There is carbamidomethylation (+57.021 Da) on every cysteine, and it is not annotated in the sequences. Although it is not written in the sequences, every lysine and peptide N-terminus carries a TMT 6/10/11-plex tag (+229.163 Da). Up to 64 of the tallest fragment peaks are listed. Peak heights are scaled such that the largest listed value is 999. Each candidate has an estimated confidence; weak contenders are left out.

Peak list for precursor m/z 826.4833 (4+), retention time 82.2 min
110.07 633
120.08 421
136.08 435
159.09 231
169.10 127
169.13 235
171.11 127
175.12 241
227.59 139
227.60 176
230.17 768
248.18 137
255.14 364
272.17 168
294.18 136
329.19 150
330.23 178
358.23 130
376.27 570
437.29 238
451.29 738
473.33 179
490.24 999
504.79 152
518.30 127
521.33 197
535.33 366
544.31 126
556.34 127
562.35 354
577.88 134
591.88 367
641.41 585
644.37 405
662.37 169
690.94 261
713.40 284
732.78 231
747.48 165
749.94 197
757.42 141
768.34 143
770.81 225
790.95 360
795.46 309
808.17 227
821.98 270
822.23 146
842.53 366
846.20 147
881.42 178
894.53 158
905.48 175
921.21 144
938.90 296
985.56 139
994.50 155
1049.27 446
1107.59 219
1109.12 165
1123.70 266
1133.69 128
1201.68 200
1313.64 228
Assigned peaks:
imm. Y	136.08
imm. W	159.09
internal-PA	169.10
y1	175.12
tag ion	230.17
y2-NH3	255.14
y2	272.17
a1	330.23
b1	358.23
b3^2+	451.29
y4	490.24
b5^2+	535.33
b2	544.31
b6^2+	591.88
b7^2+	641.41
b8^2+	690.94
b13^3+	732.78
b9^2+	747.48
y6	768.34
b15^3+	808.17
precursor-H2O^4+	821.98
precursor-NH3^4+	822.23
y7	881.42
y13^2+	905.48
y8	994.50
y9	1107.59
y17-NH3^2+	1109.12
y19^2+	1201.68
Top hit: QWKPALVVLTEKDLLIYDSMPR
Assignment confidence: 99%
PTMs: only the fixed ones
Calculated mass: 3301.9081 Da
Backbone bonds with an ion: 15 of 21
Protein match: Beta-1-syntrophin (Sntb1, Q99L88)
Protein positions: 339-360
Taxon: Mus musculus

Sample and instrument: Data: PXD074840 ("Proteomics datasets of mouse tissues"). The sample is from Mus musculus. Experimental condition: strain: C57BL/6N; sex: male and female mixed in TMT set. The peptides come from proteins digested with trypsin. Fragmentation: HCD; instrument: Orbitrap Exploris 240.